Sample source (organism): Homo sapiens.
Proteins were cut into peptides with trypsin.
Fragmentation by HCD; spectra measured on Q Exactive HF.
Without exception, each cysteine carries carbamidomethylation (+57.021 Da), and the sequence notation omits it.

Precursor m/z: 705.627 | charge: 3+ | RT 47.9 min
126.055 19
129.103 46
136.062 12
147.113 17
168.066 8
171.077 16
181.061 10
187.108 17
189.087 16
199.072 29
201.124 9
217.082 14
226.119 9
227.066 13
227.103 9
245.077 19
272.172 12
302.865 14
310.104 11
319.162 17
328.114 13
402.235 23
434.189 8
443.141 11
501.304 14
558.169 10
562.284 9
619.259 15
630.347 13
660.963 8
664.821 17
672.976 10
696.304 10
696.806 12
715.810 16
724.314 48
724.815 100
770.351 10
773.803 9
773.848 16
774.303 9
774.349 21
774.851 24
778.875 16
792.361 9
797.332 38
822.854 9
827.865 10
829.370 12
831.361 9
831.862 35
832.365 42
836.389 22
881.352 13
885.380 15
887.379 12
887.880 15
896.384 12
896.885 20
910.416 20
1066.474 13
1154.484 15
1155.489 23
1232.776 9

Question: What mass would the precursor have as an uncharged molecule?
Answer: 2113.859 Da [(m/z − 1.00728) × 3].

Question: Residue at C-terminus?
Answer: Residue: lysine (K).

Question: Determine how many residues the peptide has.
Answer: Residues: 18.

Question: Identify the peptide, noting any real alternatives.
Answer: ESEDDLNKES[Phospho]EEEVGPTK
Chance of being right: 0.99

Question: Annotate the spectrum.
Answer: y1 +K (147.11), y4 +GPT (402.24), y5 +V (501.30), y6 +E (630.35), y13 2+ (770.35), y14 2+ +D (827.87), y15 2+ +D (885.38), b2 +ES (217.08), y1-H2O (129.10), y12-H3PO4 2+ (664.82), y14-H3PO4 2+ (778.88), y15-H3PO4 2+ (836.39), b2-H2O (199.07), b3-H2O (328.11), b4-H2O (443.14), b5-H2O (558.17), a2 (189.09)

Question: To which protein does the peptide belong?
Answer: 17S U2 SnRNP complex component HTATSF1 (HTATSF1, O43719), residues 520 to 537.